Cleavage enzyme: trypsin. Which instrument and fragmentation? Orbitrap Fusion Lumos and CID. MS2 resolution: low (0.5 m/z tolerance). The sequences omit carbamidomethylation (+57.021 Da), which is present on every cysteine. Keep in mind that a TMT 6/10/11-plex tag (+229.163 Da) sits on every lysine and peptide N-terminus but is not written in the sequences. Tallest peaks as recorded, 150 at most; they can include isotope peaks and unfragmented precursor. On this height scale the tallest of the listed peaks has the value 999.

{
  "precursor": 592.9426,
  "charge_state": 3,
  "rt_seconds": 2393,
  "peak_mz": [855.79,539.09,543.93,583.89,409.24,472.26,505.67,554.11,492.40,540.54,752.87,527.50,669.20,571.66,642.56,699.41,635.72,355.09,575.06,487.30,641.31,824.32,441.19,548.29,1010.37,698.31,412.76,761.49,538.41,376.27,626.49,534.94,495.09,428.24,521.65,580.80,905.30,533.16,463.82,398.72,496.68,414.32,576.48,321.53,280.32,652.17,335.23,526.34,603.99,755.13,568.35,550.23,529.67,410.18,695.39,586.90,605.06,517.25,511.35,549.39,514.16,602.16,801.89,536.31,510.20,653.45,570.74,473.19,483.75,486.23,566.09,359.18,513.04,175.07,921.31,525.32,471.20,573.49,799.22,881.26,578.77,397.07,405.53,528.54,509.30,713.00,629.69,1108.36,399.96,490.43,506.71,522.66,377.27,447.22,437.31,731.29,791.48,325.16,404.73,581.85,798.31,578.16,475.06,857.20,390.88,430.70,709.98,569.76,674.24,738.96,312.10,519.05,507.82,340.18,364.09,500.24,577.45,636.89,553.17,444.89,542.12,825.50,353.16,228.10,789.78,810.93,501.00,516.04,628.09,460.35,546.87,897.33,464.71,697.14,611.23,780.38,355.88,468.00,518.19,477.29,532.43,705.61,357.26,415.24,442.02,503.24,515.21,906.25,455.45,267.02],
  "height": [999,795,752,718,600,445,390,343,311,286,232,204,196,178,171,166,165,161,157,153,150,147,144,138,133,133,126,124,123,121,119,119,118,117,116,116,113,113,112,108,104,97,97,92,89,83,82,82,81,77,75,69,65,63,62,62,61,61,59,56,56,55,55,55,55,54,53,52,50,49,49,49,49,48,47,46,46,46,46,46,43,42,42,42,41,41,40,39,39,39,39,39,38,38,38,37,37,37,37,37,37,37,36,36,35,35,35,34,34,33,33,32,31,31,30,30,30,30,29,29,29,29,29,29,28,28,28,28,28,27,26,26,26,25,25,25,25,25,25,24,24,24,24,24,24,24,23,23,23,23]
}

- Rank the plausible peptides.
    EIPGS(+79.97)EGELM(+15.99)PHR - 99%

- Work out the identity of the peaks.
  409.24: y_3
472.26: b_2
505.67: b_8-H3PO4(2+)
492.40: y_8(2+)
752.87: b_12-H3PO4(2+)
527.50: y_9-H3PO4(2+)
669.20: y_5
635.72: b_10-H3PO4(2+)
824.32: b_6-H3PO4
441.19: b_7-H3PO4(2+) or y_12-H3PO4(3+)
412.76: b_6-H3PO4(2+)
626.49: b_4
428.24: y_7(2+)
576.48: y_9(2+)
335.23: y_5(2+)
410.18: y_3 13C
695.39: b_5-H3PO4
473.19: b_2 13C
359.18: b_1
175.07: y_1
1108.36: b_8
798.31: y_6
312.10: y_2
825.50: b_6-H3PO4 13C

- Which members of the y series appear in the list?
  y1, y2, y3, y5, y6, y7, y8 and y9.